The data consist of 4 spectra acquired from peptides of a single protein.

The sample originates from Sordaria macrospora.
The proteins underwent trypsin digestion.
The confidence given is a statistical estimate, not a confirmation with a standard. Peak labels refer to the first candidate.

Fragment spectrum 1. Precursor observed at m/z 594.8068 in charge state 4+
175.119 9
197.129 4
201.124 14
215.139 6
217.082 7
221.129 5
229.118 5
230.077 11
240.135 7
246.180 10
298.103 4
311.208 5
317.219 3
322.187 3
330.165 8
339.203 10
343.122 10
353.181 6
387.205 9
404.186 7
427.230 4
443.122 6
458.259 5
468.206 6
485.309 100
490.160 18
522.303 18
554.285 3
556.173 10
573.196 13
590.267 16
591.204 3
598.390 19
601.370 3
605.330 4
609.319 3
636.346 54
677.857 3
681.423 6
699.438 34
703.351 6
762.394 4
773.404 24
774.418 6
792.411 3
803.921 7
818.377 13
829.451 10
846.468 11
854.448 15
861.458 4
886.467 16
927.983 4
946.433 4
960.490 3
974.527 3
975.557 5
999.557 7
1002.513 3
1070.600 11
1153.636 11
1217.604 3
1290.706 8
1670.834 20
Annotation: 175.119 y1 | 322.187 y2 | 330.165 internal TDI | 387.205 y6^2 | 458.259 b4 | 522.303 y4 | 605.330 b5 | 609.319 y10^2 | 636.346 y5 | 677.857 y11^2 | 773.404 y6 | 792.411 y14^2 | 999.557 y8 | 1070.600 y9 | 1290.706 y11-64 | 1670.834 y15
Call: KTDIFTSGATHM[+15.9949]ALLHNSIFR
Confidence: 0.99
Also possible: none
Likely co-fragmented peptide: ELQDIWNDR, charge 2, m/z 594.79; its peaks: 404.186 y3 | 590.267 y4 | 703.351 y5 | 818.377 y6 | 946.433 y7

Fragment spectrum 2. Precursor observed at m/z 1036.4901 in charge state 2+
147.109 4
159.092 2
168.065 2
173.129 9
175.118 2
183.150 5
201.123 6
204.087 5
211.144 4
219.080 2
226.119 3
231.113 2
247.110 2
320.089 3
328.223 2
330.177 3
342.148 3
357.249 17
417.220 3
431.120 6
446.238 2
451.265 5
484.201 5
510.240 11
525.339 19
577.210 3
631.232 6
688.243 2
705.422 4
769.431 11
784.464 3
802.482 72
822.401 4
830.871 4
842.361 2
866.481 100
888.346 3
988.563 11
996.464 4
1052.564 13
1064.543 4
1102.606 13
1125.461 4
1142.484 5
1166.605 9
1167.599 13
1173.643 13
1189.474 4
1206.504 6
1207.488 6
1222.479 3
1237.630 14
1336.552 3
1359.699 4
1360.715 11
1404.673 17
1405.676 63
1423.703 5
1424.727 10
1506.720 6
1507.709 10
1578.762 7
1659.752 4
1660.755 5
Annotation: 159.092 imm W | 173.129 a2 | 201.123 b2 | 320.089 internal DGM[+15.9949] | 342.148 internal PPM[+15.9949] | 357.249 y3 | 484.201 b5-18 | 510.240 internal PPM[+15.9949]PA | 525.339 y5 | 631.232 b6-18 | 769.431 y7 | 802.482 y8-64 | 866.481 y8 | 888.346 b8-18 | 988.563 y9-64 | 1052.564 y9 | 1102.606 y10-64 | 1142.484 b10-64 | 1166.605 y10 | 1173.643 y11-64 | 1189.474 b10-17 | 1206.504 b10 | 1237.630 y11 | 1423.703 y12
Call: TVEDGM[+15.9949]WANWPPM[+15.9949]PAPIK
Confidence: 0.99
Also possible: none

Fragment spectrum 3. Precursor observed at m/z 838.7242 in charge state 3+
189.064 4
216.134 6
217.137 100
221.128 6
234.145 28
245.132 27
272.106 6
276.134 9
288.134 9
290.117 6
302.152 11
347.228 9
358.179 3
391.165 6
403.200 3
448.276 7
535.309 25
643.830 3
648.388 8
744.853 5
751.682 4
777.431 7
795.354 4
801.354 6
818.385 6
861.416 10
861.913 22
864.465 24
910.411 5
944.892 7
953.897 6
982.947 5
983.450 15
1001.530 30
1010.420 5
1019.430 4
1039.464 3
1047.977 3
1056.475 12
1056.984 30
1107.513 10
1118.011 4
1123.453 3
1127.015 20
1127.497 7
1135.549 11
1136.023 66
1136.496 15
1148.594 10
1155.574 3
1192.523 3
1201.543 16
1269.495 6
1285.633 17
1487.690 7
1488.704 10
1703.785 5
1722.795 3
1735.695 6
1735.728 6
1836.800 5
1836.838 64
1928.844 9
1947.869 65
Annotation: 216.134 y2-18 | 217.137 a2 | 234.145 y2 | 245.132 b2 | 272.106 internal MGT-18 | 276.134 internal FQ | 290.117 internal MGT | 302.152 b3 | 347.228 y3 | 403.200 b4 | 448.276 y4 | 535.309 y5 | 648.388 y6 | 777.431 y7 | 861.416 y15^2 | 864.465 y8 | 910.411 y16-17^2 | 982.947 y17^2 | 1001.530 y9 | 1010.420 b9-17 | 1047.977 y18-17^2 | 1056.475 y18^2 | 1127.015 y20-17^2 | 1148.594 y10 | 1192.523 y21-17^2 | 1285.633 y11 | 1487.690 y13 | 1488.704 y13 13C | 1703.785 y15-18 | 1836.838 y16 | 1947.869 y17-17
Call: IMGTFQDSFSDHFHSEISTISK
Confidence: 0.99
Also possible: none

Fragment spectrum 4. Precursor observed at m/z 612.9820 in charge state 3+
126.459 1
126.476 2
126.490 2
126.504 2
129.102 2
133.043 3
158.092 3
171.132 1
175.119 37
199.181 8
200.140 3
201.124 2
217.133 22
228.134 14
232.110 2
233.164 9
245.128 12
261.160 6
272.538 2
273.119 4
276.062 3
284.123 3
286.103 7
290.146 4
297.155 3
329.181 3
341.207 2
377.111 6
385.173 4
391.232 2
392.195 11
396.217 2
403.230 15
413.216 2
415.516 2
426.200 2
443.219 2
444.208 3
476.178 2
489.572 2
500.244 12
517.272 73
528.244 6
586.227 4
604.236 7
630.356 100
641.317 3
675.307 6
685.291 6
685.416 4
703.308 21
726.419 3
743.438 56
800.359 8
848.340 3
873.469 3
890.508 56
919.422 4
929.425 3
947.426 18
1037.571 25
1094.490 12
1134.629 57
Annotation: 133.043 imm C(cam) | 158.092 y1-17 | 175.119 y1 | 200.140 a3 | 201.124 internal VT | 217.133 internal PF-28 | 228.134 b3 | 233.164 internal FL-28 | 245.128 internal PF | 261.160 internal FL | 273.119 y2-17 | 276.062 internal DC[+57.0215] | 290.146 y2 | 329.181 b4 | 377.111 internal TDC[+57.0215] | 392.195 internal PFF | 403.230 y3 | 426.200 b5-18 | 444.208 b5 | 476.178 internal VTDC[+57.0215] | 500.244 y4-17 | 517.272 y4 | 586.227 b6-18 | 604.236 b6 | 630.356 y5 | 675.307 a7 | 685.291 b7-18 | 703.308 b7 | 726.419 y6-17 | 743.438 y6 | 800.359 b8 | 890.508 y7 | 929.425 b9-18 | 947.426 b9 | 1037.571 y8 | 1094.490 b10 | 1134.629 y9
Call: AGVTDC[+57.0215]VPFFLLNLDR
Confidence: 0.99
Also possible: none

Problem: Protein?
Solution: Hemerythrin-like domain-containing protein (SMACR_01557, A0A8S8ZWT3).

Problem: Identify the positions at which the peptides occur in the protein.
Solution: KTDIFTSGATHMALLHNSIFR (62-82), IMGTFQDSFSDHFHSEISTISK (176-197), AGVTDCVPFFLLNLDR (230-245), TVEDGMWANWPPMPAPIK (246-263).

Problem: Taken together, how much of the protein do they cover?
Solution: 26% of the sequence (77 out of 301 residues).